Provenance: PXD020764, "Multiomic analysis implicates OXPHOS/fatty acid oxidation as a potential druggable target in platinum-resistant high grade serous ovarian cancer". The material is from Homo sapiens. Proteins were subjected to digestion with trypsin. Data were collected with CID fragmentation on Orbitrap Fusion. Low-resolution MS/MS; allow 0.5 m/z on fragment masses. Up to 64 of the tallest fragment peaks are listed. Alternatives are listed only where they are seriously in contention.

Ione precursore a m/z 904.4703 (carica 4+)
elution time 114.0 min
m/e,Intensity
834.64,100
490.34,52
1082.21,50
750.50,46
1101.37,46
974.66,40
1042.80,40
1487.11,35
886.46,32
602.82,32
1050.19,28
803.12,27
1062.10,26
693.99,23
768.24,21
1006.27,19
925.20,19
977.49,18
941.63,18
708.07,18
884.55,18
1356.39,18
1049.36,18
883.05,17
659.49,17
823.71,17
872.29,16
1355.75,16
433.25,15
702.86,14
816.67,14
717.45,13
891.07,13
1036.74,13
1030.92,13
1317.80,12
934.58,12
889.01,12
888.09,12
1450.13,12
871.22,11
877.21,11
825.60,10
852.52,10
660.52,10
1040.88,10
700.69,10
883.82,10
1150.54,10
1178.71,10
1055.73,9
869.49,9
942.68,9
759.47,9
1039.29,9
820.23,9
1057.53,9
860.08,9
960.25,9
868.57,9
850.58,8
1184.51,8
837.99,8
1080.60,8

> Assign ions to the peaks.
433.25: y2+ +GK[TMT6plex]; 490.34: y3+ +G; 717.45: y5+ +GK[Acetyl]; 708.07: y12++; 834.64: y14++ +PR; 941.63: y16++ +DV; 1006.27: y17++ +E; 1057.53: b8+; 602.82: b9++ +F; 925.20: b15++; 974.66: b16++ +V; 1101.37: b18++ +PR; 1355.75: b23++; 1042.80: b27+++; 659.49: y11++ or b10++; 1317.80: y11+ or b10+

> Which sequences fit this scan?
[TMT6plex]-GQDGLQNDFLSISEDVPRPPDTVSTGK[Acetyl]GGK[TMT6plex] (99%)